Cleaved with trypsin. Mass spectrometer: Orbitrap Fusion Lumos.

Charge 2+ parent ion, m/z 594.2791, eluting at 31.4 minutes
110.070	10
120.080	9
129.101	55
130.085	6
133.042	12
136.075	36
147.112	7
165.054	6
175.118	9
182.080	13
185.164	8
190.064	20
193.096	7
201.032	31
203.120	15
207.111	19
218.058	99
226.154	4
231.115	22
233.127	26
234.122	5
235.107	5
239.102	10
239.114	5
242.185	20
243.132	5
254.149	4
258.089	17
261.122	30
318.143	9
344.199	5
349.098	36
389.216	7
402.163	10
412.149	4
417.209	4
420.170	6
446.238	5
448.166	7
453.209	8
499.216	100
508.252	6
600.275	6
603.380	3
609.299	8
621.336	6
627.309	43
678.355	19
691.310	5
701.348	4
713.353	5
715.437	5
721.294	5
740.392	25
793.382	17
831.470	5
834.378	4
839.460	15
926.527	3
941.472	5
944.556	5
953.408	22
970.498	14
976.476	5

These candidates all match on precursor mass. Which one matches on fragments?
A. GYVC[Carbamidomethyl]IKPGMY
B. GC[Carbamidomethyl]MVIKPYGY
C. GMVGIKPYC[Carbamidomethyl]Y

Answer: B (GC[Carbamidomethyl]MVIKPYGY). Matched b and y ions by option: 1 for A, 11 for B and 1 for C.

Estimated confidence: firm
Annotation:
| m/z | ion |
|---|---|
| 133.042 | immonium C(cam) |
| 136.075 | immonium Y |
| 182.080 | y1 |
| 190.064 | a2 |
| 203.120 | MV-CO internal |
| 218.058 | b2 |
| 226.154 | KP internal |
| 231.115 | MV internal |
| 233.127 | PY-CO internal |
| 239.102 | y2 |
| 242.185 | IK internal |
| 261.122 | PY internal |
| 318.143 | PYG internal |
| 344.199 | MVI internal |
| 349.098 | b3 |
| 389.216 | KPY internal |
| 402.163 | y3 |
| 420.170 | a4 |
| 446.238 | KPYG internal |
| 448.166 | b4 |
| 499.216 | y4 |
| 627.309 | y5 |
| 740.392 | y6 |
| 839.460 | y7 |
| 970.498 | y8 |